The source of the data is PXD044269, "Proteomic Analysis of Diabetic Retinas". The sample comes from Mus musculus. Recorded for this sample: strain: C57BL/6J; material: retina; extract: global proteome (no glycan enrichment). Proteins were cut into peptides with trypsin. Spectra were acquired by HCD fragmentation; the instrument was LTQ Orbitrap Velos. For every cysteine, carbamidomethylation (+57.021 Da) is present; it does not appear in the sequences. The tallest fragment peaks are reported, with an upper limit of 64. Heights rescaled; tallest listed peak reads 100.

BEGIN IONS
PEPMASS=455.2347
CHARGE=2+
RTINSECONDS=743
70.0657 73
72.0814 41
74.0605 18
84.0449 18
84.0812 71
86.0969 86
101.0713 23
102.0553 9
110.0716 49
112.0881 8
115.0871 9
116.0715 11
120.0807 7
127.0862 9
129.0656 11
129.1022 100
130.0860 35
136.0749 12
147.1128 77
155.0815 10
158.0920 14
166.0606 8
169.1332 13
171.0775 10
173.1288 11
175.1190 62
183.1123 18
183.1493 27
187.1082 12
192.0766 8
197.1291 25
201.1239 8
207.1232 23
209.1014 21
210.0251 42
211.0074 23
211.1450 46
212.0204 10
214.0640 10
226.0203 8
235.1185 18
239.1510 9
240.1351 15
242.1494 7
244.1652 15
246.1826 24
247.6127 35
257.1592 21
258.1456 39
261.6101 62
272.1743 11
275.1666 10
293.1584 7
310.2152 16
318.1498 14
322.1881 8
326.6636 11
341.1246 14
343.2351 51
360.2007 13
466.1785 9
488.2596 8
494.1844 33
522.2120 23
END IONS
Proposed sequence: no confident match